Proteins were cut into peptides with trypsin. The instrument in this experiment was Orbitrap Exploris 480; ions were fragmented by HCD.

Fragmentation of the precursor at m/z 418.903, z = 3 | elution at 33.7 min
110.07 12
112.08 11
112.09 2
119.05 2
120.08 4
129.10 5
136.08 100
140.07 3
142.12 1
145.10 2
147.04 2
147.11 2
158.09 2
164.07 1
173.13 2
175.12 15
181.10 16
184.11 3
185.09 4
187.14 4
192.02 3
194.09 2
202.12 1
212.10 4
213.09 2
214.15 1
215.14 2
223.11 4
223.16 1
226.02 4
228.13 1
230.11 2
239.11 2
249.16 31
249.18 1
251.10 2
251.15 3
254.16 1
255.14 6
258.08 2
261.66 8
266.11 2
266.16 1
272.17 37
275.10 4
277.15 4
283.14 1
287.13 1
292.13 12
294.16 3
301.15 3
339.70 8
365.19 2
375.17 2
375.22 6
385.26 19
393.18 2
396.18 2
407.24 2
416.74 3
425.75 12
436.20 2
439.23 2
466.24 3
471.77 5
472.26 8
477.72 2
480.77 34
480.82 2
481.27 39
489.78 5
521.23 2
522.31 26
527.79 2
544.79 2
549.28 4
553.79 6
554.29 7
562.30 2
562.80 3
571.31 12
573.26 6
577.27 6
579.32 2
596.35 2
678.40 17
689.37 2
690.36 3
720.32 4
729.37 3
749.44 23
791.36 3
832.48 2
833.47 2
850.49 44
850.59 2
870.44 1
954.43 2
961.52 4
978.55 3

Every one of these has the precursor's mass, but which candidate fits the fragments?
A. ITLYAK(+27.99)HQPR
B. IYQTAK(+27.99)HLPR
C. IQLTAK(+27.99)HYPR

The answer is B.

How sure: fairly confident, 90%
Peaks accounted for: {"imm H": 110.07, "imm R-NH3": 112.09, "imm Y": 136.08, "y(1)-NH3": 158.09, "y(1)": 175.12, "internal-QT-CO": 202.12, "internal-QT-H2O": 212.10, "internal-HL-CO": 223.16, "internal-AK(+27.99)": 228.13, "internal-QT": 230.11, "a(2)": 249.16, "internal-HL": 251.15, "y(2)-H2O": 254.16, "y(2)-NH3": 255.14, "y(4)^2": 261.66, "internal-K(+27.99)H-CO": 266.16, "y(2)": 272.17, "b(2)": 277.15, "internal-QTA-H2O": 283.14, "internal-YQ": 292.13, "internal-K(+27.99)H": 294.16, "internal-QTA": 301.15, "y(5)^2": 339.70, "internal-AK(+27.99)H": 365.19, "internal-YQT-H2O": 375.17, "y(6)^2": 375.22, "y(3)": 385.26, "internal-YQT": 393.18, "internal-K(+27.99)HL": 407.24, "y(7)-H2O^2": 416.74, "y(7)^2": 425.75, "internal-TAK(+27.99)H": 466.24, "y(8)-H2O^2": 480.77, "y(8)-NH3^2": 481.27, "y(8)^2": 489.78, "y(4)": 522.31, "y(9)-H2O^2": 562.30, "y(9)^2": 571.31, "y(5)": 678.40, "y(6)": 749.44, "y(7)-H2O": 832.48, "y(7)": 850.49, "b(7)": 870.44, "y(8)-NH3": 961.52, "y(8)": 978.55}